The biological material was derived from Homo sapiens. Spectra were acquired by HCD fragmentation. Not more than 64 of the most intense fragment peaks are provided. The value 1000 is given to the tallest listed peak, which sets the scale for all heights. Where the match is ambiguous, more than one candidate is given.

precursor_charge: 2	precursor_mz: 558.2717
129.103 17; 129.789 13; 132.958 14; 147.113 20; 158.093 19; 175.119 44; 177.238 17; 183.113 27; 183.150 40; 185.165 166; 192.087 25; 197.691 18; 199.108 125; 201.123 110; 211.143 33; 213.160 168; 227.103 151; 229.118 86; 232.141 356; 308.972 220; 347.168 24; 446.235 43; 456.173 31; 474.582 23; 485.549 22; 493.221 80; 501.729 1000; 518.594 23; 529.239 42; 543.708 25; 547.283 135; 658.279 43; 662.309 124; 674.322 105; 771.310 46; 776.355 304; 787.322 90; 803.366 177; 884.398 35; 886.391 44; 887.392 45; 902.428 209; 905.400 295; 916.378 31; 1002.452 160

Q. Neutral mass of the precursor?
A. The m/z less the proton mass (1.00728), all multiplied by 2, is 1114.529 Da.

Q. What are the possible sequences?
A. IPENDTVDGR (prob. 99%)

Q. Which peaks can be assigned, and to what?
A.
501.729  y9^2
232.141  y2
776.355  y7
905.400  y8
1002.452  y9
227.103  int. PE
547.283  y5
199.108  int. PE-CO
662.309  y6
201.123  int. TV
493.221  y9-NH3^2
887.392  y8-H2O
175.119  y1
446.235  y4
183.150  a2
884.398  b8
211.143  b2
456.173  int. PEND
183.113  int. TV-H2O
347.168  y3
158.093  y1-NH3

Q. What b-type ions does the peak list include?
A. b2 and b8.

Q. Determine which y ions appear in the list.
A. y1, y2, y3, y4, y5, y6, y7, y8 and y9.

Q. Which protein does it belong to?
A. Protein TFG (TFG, Q92734), residues 135 to 144.

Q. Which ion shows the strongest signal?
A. Peak at m/z 501.729, assigned y9^2: the last 9 residues (PENDTVDGR), charge 2+.